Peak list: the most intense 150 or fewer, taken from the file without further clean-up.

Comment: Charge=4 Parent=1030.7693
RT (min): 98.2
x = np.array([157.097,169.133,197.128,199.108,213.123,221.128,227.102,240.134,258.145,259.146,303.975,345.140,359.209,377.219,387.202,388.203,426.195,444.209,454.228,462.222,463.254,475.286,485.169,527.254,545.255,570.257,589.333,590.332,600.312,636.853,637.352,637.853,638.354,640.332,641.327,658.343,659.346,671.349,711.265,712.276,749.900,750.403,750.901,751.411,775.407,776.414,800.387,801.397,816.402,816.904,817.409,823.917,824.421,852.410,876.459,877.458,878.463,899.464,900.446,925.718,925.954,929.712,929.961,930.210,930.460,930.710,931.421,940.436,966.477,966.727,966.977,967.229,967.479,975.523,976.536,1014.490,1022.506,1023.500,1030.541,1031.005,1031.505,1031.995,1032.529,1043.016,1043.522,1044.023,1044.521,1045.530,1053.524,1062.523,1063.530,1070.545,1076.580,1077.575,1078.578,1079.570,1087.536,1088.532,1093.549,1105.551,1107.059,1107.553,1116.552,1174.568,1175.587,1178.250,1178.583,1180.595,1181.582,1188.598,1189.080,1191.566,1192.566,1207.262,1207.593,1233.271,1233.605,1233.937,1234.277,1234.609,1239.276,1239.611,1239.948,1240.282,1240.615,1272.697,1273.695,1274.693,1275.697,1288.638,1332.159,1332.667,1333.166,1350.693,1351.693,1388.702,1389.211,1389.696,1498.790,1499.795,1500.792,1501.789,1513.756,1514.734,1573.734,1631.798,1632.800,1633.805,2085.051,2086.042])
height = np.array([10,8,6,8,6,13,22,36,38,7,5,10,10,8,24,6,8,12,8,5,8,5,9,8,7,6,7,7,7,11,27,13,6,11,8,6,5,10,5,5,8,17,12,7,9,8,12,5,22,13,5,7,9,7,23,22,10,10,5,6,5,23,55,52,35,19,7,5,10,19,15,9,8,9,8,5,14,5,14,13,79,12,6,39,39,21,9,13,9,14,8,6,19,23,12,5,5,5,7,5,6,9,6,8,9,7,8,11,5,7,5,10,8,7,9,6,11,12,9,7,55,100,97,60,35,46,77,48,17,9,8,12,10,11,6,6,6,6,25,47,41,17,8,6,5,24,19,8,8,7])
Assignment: GVTFPSGEAQEQLISSLYKPAGLDPETLEYVEAHGTGTK 0.90
Mods: none
Elemental formula: C183H283N45O63
Monoisotopic mass: 4119.0324 Da
Precursor mass error: +3.8 ppm
Intensity explained: 39%
Cleavages seen: 17 of 38
Taxon: Bos taurus
Order not shown by the fragments: G1-V2, P5-L13, Y18-K19, P20-D24, P25-L28, G35-K39
Ion assignments: 157.097 [b2] | 240.134 [b3-H2O] | 258.145 [b3] | 259.146 [b3 iso1] | 345.140 [internal SGEA] | 387.202 [b4-H2O] | 388.203 [b4-H2O iso1] | 454.228 [internal PAGLD] | 463.254 [y5] | 570.257 [internal PSGEAQ] | 600.312 [y6] | 671.349 [y7] | 800.387 [y8] | 801.397 [y8 iso1] | 816.402 [y15 2+] | 816.904 [y15 2+ iso1] | 817.409 [y15 2+ iso2] | 899.464 [y9] | 966.477 [y36 4+] | 966.727 [y36 4+ iso1] | 966.977 [y36 4+ iso2] | 967.229 [y36 4+ iso3] | 1043.016 [y20 2+] | 1043.522 [y20 2+ iso1] | 1044.023 [y20 2+ iso2] | 1044.521 [y20 2+ iso3] | 1062.523 [y10] | 1063.530 [y10 iso1] | 1093.549 [b21-H2O 2+] | 1188.598 [y22 2+] | 1191.566 [y11] | 1192.566 [y11 iso1] | 1239.276 [y35 3+] | 1239.611 [y35 3+ iso1] | 1239.948 [y35 3+ iso2] | 1240.282 [y35 3+ iso3] | 1288.638 [y24 2+] | 1332.159 [y25 2+] | 1332.667 [y25 2+ iso1] | 1333.166 [y25 2+ iso2] | 1388.702 [y26 2+] | 1389.211 [y26 2+ iso1] | 1631.798 [b16] | 1632.800 [b16 iso1] | 1633.805 [b16 iso2] | 2085.051 [y20] | 2086.042 [y20 iso1]
Likely also present: SSSTVTLGC[Carbamidomethyl]LVSSYM[Oxidation]PEPVTVTWNSGALK, 3+, precursor 1029.84. Ions: 462.222 [b5] | 475.286 [y5] | 589.333 [y6] | 775.407 [y7] | 876.459 [y8] | 975.523 [y9] | 1076.580 [y10] | 1105.551 [b11] | 1272.697 [y12] | 1498.790 [y14]

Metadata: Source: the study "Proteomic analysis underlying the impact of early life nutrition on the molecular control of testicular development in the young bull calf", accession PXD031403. The sample material stems from Bos taurus. The digesting enzyme was trypsin. The instrument was Q Exactive, and the fragmentation method was HCD.